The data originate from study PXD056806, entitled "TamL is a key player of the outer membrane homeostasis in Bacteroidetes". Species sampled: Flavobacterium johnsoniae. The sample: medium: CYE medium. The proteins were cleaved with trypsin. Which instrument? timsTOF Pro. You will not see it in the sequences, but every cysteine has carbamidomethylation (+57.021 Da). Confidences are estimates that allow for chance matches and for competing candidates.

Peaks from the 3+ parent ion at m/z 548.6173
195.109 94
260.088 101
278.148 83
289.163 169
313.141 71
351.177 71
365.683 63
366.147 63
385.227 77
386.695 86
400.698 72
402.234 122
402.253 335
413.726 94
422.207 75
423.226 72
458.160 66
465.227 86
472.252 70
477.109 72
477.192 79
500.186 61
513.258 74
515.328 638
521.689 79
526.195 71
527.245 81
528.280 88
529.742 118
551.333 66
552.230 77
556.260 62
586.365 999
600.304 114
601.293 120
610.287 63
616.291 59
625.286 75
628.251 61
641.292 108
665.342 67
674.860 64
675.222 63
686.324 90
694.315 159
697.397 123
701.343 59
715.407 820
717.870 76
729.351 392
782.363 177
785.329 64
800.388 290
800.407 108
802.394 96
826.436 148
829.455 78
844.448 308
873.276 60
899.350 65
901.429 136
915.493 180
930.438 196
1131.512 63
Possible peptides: {"TGNKEAQAEEALLNR": "confident, 99%"}
Intensity explained: 56%
From protein: Ribosome-binding ATPase YchF (ychF, A5FH20)
Location: 151-165
Neutral mass: 1642.830 Da
Assignments:
195.109 94 ?
260.088 101 ?
278.148 83 ?
289.163 169 y2
313.141 71 ?
351.177 71 ?
365.683 63 ?
366.147 63 ?
385.227 77 ?
386.695 86 ?
400.698 72 b8²⁺
402.234 122 ?
402.253 335 y3
413.726 94 y7-H2O²⁺
422.207 75 ?
423.226 72 ?
458.160 66 ?
465.227 86 b9²⁺
472.252 70 ?
477.109 72 ?
477.192 79 ?
500.186 61 ?
513.258 74 ?
515.328 638 y4
521.689 79 ?
526.195 71 ?
527.245 81 ?
528.280 88 ?
529.742 118 b10²⁺
551.333 66 ?
552.230 77 ?
556.260 62 b11-H2O²⁺
586.365 999 y5
600.304 114 ?
601.293 120 b6
610.287 63 ?
616.291 59 ?
625.286 75 ?
628.251 61 ?
641.292 108 ?
665.342 67 ?
674.860 64 ?
675.222 63 ?
686.324 90 ?
694.315 159 ?
697.397 123 y6-H2O
701.343 59 ?
715.407 820 y6
717.870 76 ?
729.351 392 b7
782.363 177 ?
785.329 64 ?
800.388 290 b8
800.407 108 ?
802.394 96 ?
826.436 148 y7-H2O
829.455 78 ?
844.448 308 y7
873.276 60 ?
899.350 65 ?
901.429 136 ?
915.493 180 y8
930.438 196 ?
1131.512 63 ?